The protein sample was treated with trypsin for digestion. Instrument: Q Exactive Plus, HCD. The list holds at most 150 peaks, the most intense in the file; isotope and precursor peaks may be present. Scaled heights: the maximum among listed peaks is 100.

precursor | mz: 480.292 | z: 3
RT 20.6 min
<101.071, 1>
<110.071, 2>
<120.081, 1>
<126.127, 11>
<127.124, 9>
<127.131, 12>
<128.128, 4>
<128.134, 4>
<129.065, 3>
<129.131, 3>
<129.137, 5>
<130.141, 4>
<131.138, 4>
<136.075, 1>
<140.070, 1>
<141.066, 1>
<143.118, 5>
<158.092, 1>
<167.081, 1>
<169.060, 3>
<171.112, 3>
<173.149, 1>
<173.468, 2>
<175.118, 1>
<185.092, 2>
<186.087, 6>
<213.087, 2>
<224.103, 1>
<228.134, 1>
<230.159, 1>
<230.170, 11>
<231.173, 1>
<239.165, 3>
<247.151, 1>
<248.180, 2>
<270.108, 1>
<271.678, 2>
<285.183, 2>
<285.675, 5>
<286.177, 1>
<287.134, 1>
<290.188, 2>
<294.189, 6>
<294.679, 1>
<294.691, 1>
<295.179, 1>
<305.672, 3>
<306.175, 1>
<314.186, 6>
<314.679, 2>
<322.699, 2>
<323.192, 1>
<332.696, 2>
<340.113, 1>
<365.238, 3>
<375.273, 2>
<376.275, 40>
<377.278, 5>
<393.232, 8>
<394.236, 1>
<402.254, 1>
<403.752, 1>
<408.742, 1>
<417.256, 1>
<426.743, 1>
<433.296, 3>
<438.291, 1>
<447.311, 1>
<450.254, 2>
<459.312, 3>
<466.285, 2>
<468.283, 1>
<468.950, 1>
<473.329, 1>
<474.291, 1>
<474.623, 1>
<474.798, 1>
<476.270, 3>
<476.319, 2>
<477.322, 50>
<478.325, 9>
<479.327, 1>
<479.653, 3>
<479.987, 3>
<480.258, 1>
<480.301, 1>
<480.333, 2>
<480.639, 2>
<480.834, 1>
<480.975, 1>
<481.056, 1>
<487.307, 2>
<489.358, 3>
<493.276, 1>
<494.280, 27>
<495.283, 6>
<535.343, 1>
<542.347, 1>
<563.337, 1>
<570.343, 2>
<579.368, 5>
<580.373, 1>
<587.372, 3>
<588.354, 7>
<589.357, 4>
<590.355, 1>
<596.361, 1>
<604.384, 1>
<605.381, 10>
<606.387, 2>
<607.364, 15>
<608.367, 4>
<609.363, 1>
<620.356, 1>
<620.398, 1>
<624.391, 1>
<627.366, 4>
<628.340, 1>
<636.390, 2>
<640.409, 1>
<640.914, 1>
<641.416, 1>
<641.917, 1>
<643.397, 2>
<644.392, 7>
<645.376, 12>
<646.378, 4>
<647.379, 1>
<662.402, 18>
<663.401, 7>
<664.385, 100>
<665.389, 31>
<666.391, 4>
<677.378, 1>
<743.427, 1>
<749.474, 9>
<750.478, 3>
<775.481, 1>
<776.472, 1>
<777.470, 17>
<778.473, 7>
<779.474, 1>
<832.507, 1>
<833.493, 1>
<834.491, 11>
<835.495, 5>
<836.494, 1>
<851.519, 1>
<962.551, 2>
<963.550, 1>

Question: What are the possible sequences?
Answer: {"[+229.1629]-YTIGLGQTK[+229.1629]": "firm, 99%"}

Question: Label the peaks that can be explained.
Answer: 376.275 (y_1) | 477.322 (y_2) | 239.165 (y_2^2) | 605.381 (y_3) | 662.402 (y_4) | 775.481 (y_5) | 832.507 (y_6) | 393.232 (b_1) | 494.280 (b_2) | 607.364 (b_3) | 664.385 (b_4) | 777.470 (b_5) | 834.491 (b_6) | 962.551 (b_7) | 459.312 (y_2-18) | 230.159 (y_2-18^2) | 587.372 (y_3-18) | 588.354 (y_3-17) | 294.189 (y_3-18^2) | 294.679 (y_3-17^2) | 644.392 (y_4-18) | 645.376 (y_4-17) | 322.699 (y_4-18^2) | 323.192 (y_4-17^2) | 476.270 (b_2-18) | 365.238 (a_1) | 466.285 (a_2) | 579.368 (a_3) | 636.390 (a_4) | 749.474 (a_5) | 474.291 (precursor-18^3) | 143.118 (IG-28 internal) | 158.092 (GQ-28 internal) | 171.112 (IG internal) | 186.087 (GQ internal) | 228.134 (GLG internal) | 287.134 (GQT internal) | 101.071 (Imm-Q) | 136.075 (Imm-Y) | 230.170 (cleaved tag) | 126.127 (reporter ion) | 127.124 (reporter ion) | 127.131 (reporter ion) | 128.128 (reporter ion) | 128.134 (reporter ion) | 129.131 (reporter ion) | 129.137 (reporter ion) | 130.141 (reporter ion) | 131.138 (reporter ion) | 231.173 (cleaved tag 13C) | 294.691 (y_3-18^2 13C) | 377.278 (y_1 13C) | 394.236 (b_1 13C) | 474.623 (precursor-18^3 13C) | 478.325 (y_2 13C) | 479.327 (y_2 13C2) | 495.283 (b_2 13C) | 580.373 (a_3 13C) | 589.357 (y_3-17 13C) | 606.387 (y_3 13C) | 608.367 (b_3 13C) | 646.378 (y_4-17 13C) | 647.379 (y_4-17 13C2) | 663.401 (y_4 13C) | 665.389 (b_4 13C) | 666.391 (b_4 13C2) | 750.478 (a_5 13C) | 778.473 (b_5 13C) | 779.474 (b_5 13C2) | 835.495 (b_6 13C) | 836.494 (b_6 13C2) | 963.550 (b_7 13C)

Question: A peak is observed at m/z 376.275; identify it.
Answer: Assignment for m/z 376.275: y_1, i.e. the last residue (K), charge 1+.